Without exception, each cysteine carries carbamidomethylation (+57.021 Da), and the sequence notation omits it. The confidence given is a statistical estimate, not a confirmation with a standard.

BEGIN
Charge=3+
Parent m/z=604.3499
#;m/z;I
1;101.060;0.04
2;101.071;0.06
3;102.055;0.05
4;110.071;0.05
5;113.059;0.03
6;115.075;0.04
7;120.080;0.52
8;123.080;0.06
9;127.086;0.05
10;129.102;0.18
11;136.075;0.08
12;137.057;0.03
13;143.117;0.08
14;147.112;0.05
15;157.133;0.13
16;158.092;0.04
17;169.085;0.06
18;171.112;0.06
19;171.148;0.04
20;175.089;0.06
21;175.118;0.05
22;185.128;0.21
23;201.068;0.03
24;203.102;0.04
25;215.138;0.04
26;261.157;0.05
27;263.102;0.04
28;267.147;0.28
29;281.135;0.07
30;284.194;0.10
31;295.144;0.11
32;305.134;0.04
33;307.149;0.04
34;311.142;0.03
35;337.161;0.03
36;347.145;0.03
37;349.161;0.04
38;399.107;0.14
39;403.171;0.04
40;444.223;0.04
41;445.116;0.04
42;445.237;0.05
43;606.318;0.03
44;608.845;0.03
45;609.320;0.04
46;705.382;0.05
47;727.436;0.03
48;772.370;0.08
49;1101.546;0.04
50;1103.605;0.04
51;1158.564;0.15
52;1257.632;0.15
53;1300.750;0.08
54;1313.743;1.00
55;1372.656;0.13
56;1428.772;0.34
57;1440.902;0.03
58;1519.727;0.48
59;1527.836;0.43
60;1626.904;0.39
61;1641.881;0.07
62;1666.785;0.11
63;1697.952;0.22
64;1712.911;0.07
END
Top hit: LAVVDPLFGMQPIRVR
Confidence in the match: 0.99
Molecular formula: C83H139N23O20S
Monoisotopic mass: 1810.0287 Da
Explained intensity: 52%
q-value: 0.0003
Observed mass: 1810.028 Da
Peak labels: y11 at 1313.74; imm(F) at 120.08; y13 at 1527.84; y14 at 1626.90; y12 at 1428.77; y15 at 1697.95; b2 at 185.13; a2 at 157.13; b3 at 284.19; AV-CO internal at 143.12; imm(Q) at 101.07; AV internal at 171.11; y1 at 175.12; LF internal at 261.16; y9 at 1103.61; y1-NH3 at 158.09; y10²⁺ at 608.85

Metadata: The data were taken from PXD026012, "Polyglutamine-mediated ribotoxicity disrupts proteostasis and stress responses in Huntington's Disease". Species listed for the study: Homo sapiens and Mus musculus. Digestion was done with trypsin. The peak lists were processed by MaxQuant, which moves fragments of known charge to their 1+ m/z.